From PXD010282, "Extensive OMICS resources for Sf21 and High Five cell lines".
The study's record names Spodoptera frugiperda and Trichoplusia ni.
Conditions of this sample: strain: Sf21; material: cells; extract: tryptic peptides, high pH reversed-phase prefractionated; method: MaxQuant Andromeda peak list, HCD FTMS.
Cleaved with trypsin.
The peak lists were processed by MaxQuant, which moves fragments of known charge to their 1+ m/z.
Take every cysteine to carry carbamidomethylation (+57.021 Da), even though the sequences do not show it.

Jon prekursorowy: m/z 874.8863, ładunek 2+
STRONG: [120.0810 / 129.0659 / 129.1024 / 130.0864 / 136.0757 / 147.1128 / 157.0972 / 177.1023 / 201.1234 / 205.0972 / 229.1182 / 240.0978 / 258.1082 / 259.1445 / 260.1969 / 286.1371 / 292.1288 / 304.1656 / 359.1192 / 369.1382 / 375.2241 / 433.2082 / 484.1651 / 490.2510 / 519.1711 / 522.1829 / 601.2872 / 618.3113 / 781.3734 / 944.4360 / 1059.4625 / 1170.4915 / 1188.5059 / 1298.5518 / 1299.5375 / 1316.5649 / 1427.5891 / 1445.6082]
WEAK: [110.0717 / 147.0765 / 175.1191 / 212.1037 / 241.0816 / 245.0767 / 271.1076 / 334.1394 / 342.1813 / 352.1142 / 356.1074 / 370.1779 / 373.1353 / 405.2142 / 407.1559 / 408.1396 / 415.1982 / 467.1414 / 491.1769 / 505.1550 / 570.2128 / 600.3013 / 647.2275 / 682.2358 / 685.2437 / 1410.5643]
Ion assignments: [(205.0972, "b2"), (120.0810, "immonium F"), (129.1024, "y1-H2O"), (260.1969, "y2"), (136.0757, "immonium Y"), (781.3734, "y6"), (1059.4625, "y8"), (147.1128, "y1"), (944.4360, "y7"), (240.0978, "int. EQ-H2O"), (304.1656, "b3"), (490.2510, "y4"), (1188.5059, "y9"), (618.3113, "y5"), (258.1082, "int. EQ"), (1299.5375, "y10-NH3"), (375.2241, "y3"), (601.2872, "y5-NH3"), (130.0864, "y1-NH3"), (229.1182, "int. VE"), (522.1829, "int. YQDD"), (157.0972, "int. GV"), (359.1192, "int. QDD"), (292.1288, "int. YQ"), (201.1234, "int. VE-CO"), (177.1023, "a2"), (433.2082, "b4"), (1445.6082, "y11"), (1170.4915, "y9-H2O"), (1316.5649, "y10"), (1427.5891, "y11-H2O"), (1298.5518, "y10-H2O"), (405.2142, "a4"), (408.1396, "int. EDY"), (600.3013, "y5-H2O"), (415.1982, "b4-H2O"), (245.0767, "int. ED"), (373.1353, "int. QED"), (407.1559, "int. YQD")]
Best hit: FGVEQEDYYQDDLK
P(correct): 0.99
Mods: none | Monoisotopic mass: 1747.7577 Da | Precursor error: +0.2 ppm | Backbone bonds with an ion: 12 of 13 | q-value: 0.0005 | Protein's organism: Spodoptera frugiperda | Neutral mass: 1747.758 Da | Order not fixed by the main ion series: F1-G2